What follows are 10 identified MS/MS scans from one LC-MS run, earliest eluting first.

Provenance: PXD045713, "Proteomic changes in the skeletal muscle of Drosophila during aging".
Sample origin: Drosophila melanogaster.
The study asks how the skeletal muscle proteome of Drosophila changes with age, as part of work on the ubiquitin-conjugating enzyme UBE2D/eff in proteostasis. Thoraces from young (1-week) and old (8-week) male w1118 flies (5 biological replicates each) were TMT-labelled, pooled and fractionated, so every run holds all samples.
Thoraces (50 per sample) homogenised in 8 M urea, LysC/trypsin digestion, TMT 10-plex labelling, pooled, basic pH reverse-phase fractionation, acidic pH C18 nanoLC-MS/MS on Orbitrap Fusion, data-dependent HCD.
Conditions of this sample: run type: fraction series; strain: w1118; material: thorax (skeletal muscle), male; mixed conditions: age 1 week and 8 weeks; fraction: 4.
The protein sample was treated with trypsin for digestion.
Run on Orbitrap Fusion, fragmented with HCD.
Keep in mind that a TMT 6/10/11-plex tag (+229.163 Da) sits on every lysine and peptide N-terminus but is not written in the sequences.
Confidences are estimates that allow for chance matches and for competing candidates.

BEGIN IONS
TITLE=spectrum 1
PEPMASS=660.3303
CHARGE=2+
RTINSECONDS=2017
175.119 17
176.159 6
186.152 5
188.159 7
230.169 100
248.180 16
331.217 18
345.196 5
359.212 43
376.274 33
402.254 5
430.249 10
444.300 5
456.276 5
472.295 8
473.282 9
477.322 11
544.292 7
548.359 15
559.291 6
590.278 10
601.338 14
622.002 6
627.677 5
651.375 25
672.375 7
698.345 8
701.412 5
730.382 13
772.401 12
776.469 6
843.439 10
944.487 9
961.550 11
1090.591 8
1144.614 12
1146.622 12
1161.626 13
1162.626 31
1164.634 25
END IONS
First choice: MNDAADQLGR
Assignment confidence: fairly confident
Organism: Drosophila melanogaster
Order not shown by the fragments: M1-D3, A4-D6, Q7-G9
Identified fragments:
175.119: y1
230.169: cleaved tag
473.282: y4
590.278: b3
730.382: y7
Further peaks fit a co-eluting peptide: EANDIATK (2+, m/z 660.38): y1 376.274, b2 430.249, y2 477.322, b3 544.292, y3 548.359, b5 772.401, y5 776.469, b6 843.439, b7 944.487, y7 961.550

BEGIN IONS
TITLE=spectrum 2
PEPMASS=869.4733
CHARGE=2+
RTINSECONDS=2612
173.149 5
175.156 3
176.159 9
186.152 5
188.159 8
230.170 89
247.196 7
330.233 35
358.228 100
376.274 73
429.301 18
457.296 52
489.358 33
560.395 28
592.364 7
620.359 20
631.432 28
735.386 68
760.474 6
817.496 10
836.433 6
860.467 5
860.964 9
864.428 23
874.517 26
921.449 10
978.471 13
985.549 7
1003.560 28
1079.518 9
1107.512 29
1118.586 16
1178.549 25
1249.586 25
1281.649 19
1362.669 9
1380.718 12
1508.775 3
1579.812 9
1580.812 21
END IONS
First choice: QVYDEGGEAAIK
Assignment confidence: confident
Organism: Drosophila melanogaster
Order not shown by the fragments: none
Identified fragments:
230.170: cleaved tag
330.233: a1
358.228: b1
376.274: y1
429.301: a2
457.296: b2
489.358: y2
560.395: y3
592.364: a3
620.359: b3
631.432: y4
735.386: b4
760.474: y5
817.496: y6
836.433: a5
860.467: precursor-H2O++
860.964: precursor-NH3++
864.428: b5
874.517: y7
921.449: b6
978.471: b7
985.549: y8-H2O
1003.560: y8
1079.518: a8
1107.512: b8
1118.586: y9
1178.549: b9
1249.586: b10
1281.649: y10
1362.669: b11
1380.718: y11

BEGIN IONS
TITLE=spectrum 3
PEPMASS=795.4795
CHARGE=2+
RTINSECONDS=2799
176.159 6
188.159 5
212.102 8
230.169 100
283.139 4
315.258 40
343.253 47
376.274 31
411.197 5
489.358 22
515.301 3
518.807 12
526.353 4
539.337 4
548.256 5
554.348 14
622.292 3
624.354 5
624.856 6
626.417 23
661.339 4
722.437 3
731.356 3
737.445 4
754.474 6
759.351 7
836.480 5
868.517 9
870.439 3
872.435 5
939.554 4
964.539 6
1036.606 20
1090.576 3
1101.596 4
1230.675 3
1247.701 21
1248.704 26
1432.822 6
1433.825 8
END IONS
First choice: LPNPANQHLK
Assignment confidence: confident
Organism: Drosophila melanogaster
Order not shown by the fragments: P2-N3
Identified fragments:
212.102: internal PN
230.169: cleaved tag
283.139: internal NPA
315.258: a1
343.253: b1
376.274: y1
411.197: internal PANQ
489.358: y2
518.807: y7++
526.353: a3
548.256: internal PANQH
554.348: b3
622.292: internal PNPANQ
624.354: y9++
624.856: y9++ isotope
626.417: y3
661.339: internal PANQHL
722.437: b5
737.445: y4-NH3
754.474: y4
836.480: b6
868.517: y5
939.554: y6
964.539: b7
1036.606: y7
1101.596: b8
1230.675: y9-NH3
1247.701: y9
1248.704: y9 isotope

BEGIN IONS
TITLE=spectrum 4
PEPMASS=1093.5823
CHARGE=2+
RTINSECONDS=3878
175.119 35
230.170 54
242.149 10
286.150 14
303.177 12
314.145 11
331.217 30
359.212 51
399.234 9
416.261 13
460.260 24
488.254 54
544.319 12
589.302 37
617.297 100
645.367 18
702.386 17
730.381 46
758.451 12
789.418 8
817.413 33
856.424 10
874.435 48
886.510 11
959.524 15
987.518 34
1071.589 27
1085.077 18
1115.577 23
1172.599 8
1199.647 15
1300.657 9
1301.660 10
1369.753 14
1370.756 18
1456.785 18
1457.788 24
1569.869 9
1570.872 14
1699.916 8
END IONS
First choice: EEELSGLQGQQLTQLQR
Assignment confidence: confident
Organism: Drosophila melanogaster
Order not shown by the fragments: none
Identified fragments:
175.119: y1
230.170: cleaved tag
242.149: internal LQ
286.150: y2-NH3
303.177: y2
314.145: internal QGQ
331.217: a1
359.212: b1
399.234: y3-NH3
416.261: y3
460.260: a2
488.254: b2
544.319: y4
589.302: a3
617.297: b3
645.367: y5
702.386: a4
730.381: b4
758.451: y6
789.418: a5
817.413: b5
856.424: b6-H2O
874.435: b6
886.510: y7
959.524: a7
987.518: b7
1071.589: y9
1085.077: precursor-NH3++
1115.577: b8
1172.599: b9
1199.647: y10
1300.657: b10
1301.660: b10 isotope
1369.753: y12
1370.756: y12 isotope
1456.785: y13
1457.788: y13 isotope
1569.869: y14
1570.872: y14 isotope

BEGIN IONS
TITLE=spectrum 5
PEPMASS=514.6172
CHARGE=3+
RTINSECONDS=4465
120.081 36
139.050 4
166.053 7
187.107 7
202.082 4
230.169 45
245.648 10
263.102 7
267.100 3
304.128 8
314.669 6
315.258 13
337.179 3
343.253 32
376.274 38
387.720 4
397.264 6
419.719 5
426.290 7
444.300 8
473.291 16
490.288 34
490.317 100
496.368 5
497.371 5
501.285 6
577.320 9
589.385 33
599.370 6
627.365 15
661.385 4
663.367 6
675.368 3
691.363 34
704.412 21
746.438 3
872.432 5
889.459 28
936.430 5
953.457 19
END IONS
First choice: IM[+15.9949]SNFDVNK
Assignment confidence: confident
Organism: Drosophila melanogaster
Order not shown by the fragments: none
Identified fragments:
120.081: imm(F)
202.082: internal SN
230.169: cleaved tag
263.102: internal FD
315.258: a1
343.253: b1
376.274: y1
426.290: b2-CH4SO
473.291: y2-NH3
490.288: b2
490.317: y2
577.320: b3
589.385: y3
627.365: b4-CH4SO
663.367: a4
691.363: b4
704.412: y4
889.459: b6-CH4SO
936.430: b6-NH3
953.457: b6

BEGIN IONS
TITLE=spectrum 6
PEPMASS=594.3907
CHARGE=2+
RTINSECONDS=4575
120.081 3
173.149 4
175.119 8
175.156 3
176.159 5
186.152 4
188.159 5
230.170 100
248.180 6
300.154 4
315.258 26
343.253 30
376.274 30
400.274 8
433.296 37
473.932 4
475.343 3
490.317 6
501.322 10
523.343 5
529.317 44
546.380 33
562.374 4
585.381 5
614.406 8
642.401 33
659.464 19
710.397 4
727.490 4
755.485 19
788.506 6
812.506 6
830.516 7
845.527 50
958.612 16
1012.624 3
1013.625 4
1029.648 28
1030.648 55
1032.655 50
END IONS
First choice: IGEIIGK
Assignment confidence: confident
Organism: Drosophila melanogaster
Order not shown by the fragments: none
Identified fragments:
230.170: cleaved tag
300.154: internal GEI
315.258: a1
343.253: b1
376.274: y1
400.274: b2
433.296: y2
501.322: a3
529.317: b3
546.380: y3
585.381: precursor-H2O++
614.406: a4
642.401: b4
659.464: y4
727.490: a5
755.485: b5
788.506: y5
812.506: b6
845.527: y6

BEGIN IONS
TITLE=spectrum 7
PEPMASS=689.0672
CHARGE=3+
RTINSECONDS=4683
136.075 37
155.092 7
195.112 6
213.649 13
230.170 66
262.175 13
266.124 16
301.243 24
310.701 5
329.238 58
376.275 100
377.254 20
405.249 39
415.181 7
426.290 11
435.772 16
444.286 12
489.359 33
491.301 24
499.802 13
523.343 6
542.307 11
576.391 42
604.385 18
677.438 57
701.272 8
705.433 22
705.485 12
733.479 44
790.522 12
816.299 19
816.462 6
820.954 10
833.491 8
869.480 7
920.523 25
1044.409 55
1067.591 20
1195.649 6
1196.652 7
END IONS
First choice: VPPPIHQFSQTLDK
Assignment confidence: confident
Organism: Drosophila melanogaster
Order not shown by the fragments: P4-I5
Identified fragments:
195.112: internal PP
230.170: cleaved tag
266.124: internal HQ
301.243: a1
329.238: b1
376.275: y1
405.249: internal PPPI
426.290: b2
435.772: b6++
491.301: y2
499.802: b7++
523.343: b3
542.307: internal PPPIH
604.385: y3
705.433: y4
705.485: a5
733.479: b5
816.462: y5-NH3
833.491: y5
920.523: y6
1067.591: y7
1195.649: y8
1196.652: y8 isotope

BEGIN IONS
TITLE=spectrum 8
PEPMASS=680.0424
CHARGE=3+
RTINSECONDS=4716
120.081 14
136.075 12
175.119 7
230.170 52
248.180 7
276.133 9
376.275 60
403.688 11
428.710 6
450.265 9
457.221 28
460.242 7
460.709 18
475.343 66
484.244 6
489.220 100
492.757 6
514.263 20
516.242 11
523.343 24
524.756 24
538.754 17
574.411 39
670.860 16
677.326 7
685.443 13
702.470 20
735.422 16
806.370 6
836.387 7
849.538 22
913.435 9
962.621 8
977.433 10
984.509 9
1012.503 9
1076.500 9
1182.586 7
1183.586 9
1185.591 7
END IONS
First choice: M[+15.9949]HYENGVLFQVVK
Assignment confidence: confident
Organism: Drosophila melanogaster
Order not shown by the fragments: M1-H2
Identified fragments:
120.081: imm(F)
136.075: imm(Y)
230.170: cleaved tag
276.133: internal FQ
376.275: y1
403.688: b4++
450.265: b2-CH4SO
460.709: b5++
475.343: y2
489.220: b6++
514.263: b2
538.754: b7++
574.411: y3
677.326: b3
685.443: y4-NH3
702.470: y4
806.370: b4
849.538: y5
913.435: b6-CH4SO
962.621: y6
977.433: b6
1012.503: b7-CH4SO
1076.500: b7

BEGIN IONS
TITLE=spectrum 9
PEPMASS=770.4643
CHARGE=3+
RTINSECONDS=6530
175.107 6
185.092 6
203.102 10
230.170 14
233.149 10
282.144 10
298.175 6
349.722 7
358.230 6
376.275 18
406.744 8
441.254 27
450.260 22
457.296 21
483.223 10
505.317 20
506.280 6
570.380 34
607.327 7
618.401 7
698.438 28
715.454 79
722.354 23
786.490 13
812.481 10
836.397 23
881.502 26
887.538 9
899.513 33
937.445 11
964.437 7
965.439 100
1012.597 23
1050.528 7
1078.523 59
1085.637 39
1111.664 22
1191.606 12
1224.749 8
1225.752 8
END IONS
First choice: VGAIQNSIVIPTTAPIEK
Assignment confidence: confident
Organism: Drosophila melanogaster
Order not shown by the fragments: V1-A3, P11-T12
Identified fragments:
175.107: internal TT-CO
185.092: internal TT-H2O
203.102: internal TT
230.170: cleaved tag
358.230: y4++
376.275: y1
457.296: b3
505.317: y2
570.380: b4
618.401: y3
698.438: b5
715.454: y4
786.490: y5
812.481: b6
881.502: b7-H2O
887.538: y6
899.513: b7
1012.597: b8
1085.637: y8
1111.664: b9
1224.749: b10
1225.752: b10 isotope

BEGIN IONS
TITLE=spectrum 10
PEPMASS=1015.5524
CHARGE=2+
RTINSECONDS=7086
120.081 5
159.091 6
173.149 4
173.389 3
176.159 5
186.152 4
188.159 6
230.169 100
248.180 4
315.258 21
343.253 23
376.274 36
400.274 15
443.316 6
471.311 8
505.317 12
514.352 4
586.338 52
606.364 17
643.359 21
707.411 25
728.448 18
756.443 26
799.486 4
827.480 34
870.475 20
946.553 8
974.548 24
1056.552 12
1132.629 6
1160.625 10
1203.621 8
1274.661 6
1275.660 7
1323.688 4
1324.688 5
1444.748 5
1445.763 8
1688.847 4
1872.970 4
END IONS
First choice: IGADGLAFWYTTEK
Assignment confidence: confident
Organism: Drosophila melanogaster
Order not shown by the fragments: none
Identified fragments:
120.081: imm(F)
159.091: imm(W)
230.169: cleaved tag
315.258: a1
343.253: b1
376.274: y1
400.274: b2
443.316: a3
471.311: b3
505.317: y2
586.338: b4
606.364: y3
643.359: b5
707.411: y4
728.448: a6
756.443: b6
799.486: a7
827.480: b7
870.475: y5
946.553: a8
974.548: b8
1056.552: y6
1132.629: a9
1160.625: b9
1203.621: y7
1274.661: y8
1275.660: y8 isotope
1323.688: b10
1324.688: b10 isotope